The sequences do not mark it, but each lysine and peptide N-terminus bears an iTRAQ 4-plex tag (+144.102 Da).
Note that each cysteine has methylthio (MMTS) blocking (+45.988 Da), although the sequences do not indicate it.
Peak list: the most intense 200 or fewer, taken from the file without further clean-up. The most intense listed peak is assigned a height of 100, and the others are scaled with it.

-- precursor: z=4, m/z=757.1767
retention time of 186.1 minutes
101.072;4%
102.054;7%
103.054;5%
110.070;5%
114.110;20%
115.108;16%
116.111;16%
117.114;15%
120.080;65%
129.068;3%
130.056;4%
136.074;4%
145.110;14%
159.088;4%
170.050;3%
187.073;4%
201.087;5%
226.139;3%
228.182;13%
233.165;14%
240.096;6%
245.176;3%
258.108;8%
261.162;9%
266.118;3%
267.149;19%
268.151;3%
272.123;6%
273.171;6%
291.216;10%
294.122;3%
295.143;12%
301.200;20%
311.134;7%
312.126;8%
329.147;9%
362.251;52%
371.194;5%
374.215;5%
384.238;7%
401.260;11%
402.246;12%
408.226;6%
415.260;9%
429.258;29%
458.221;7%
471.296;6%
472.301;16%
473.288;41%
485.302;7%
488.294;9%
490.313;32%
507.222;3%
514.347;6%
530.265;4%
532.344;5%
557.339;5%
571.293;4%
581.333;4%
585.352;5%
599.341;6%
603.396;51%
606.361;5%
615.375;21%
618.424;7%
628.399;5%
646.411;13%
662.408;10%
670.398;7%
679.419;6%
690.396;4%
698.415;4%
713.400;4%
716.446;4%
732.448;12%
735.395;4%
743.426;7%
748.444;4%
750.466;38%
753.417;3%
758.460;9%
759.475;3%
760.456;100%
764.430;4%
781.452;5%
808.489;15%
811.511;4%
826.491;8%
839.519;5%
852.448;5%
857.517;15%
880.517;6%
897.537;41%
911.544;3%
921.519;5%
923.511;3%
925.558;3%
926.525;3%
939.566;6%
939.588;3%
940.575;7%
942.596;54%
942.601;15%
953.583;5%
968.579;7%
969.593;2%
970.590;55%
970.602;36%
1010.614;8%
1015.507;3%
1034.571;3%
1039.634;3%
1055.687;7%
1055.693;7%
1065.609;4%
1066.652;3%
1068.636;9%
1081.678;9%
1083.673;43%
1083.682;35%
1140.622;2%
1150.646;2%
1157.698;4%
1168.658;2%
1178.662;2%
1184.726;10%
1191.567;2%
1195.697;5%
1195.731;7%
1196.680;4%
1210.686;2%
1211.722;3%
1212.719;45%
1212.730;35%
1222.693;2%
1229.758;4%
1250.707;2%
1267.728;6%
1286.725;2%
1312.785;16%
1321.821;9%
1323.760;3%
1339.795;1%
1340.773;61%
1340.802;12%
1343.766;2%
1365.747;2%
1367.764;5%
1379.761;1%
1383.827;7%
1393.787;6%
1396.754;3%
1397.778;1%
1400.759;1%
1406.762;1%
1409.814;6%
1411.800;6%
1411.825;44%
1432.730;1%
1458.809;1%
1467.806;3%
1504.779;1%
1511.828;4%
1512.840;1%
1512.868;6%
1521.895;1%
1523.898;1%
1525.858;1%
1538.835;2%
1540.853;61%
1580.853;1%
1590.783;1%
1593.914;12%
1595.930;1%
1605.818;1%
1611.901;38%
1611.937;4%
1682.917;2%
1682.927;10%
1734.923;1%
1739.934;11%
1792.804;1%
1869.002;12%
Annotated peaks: 362.251 -> y2, 490.313 -> y3, 603.396 -> y4, 750.466 -> y5, 897.537 -> y6, 1010.614 -> y7, 1157.698 -> y8, 1286.725 -> y9, 1343.766 -> y10, 743.426 -> y12^2+, 273.171 -> b1, 374.215 -> b2, 646.411 -> b3, 760.456 -> b4, 857.517 -> b5, 429.258 -> b5^2+, 970.590 -> b6, 1083.673 -> b7, 1212.719 -> b8, 1340.773 -> b9, 1411.825 -> b10, 1540.853 -> b11, 1611.901 -> b12, 1682.927 -> b13, 1739.934 -> b14, 1869.002 -> b15, 472.301 -> y3-H2O, 473.288 -> y3-NH3, 880.517 -> y6-NH3, 1396.754 -> y11-H2O, 1397.778 -> y11-NH3, 1467.806 -> y12-H2O, 628.399 -> b3-H2O, 953.583 -> b6-NH3, 1066.652 -> b7-NH3, 1195.697 -> b8-NH3, 1323.760 -> b9-NH3, 1393.787 -> b10-H2O, 1593.914 -> b12-H2O, 245.176 -> a1, 618.424 -> a3, 942.596 -> a6, 1055.687 -> a7, 1184.726 -> a8, 1312.785 -> a9, 1383.827 -> a10, 1512.868 -> a11, 187.073 -> int. GE, 201.087 -> int. AE, 233.165 -> int. FI-CO, 240.096 -> int. EQ-H2O, 258.108 -> int. EQ, 261.162 -> int. FI, 267.149 -> int. FF-CO, 272.123 -> int. AEA, 295.143 -> int. FF, 311.134 -> int. EQA-H2O, 329.147 -> int. EQA, 371.194 -> int. LEQ, 401.260 -> int. QK, 408.226 -> int. FIF, 488.294 -> int. TKN, 514.347 -> int. IQK, 581.333 -> int. PLLEQ, 585.352 -> int. TKNP, 101.072 -> immonium Q, 102.054 -> immonium E, 120.080 -> immonium F, 145.110 -> intact tag, 114.110 -> tag reporter, 115.108 -> tag reporter, 116.111 -> tag reporter, 117.114 -> tag reporter, 268.151 -> int. FF-CO M+1
Peptide: QTKNPLLEQAEAAGEFIFFIQKA
Estimated probability: 0.99
Modifications: only the fixed ones; Formula: C132[13C]9H221N32[15N]3O38; Calculated mass: 3024.6650 Da; Precursor error: +4.2 ppm; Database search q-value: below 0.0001; Protein match: Sulfurtransferase TusA family protein (DN052_09140, A0A2W1K2A6); Protein positions: 54-76; Taxon: Acidithiobacillus ferrooxidans

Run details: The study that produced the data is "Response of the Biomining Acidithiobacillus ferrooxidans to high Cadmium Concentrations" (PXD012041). The sample is from Acidithiobacillus ferrooxidans ATCC 53993. The sample: strain: ATCC 53993; material: cells; itraq mix: control (114), adapted to 100 mM CdSO4 (115), 60 min shock in 75 mM CdSO4 (116). The digesting enzyme was trypsin. Instrument | TripleTOF 5600.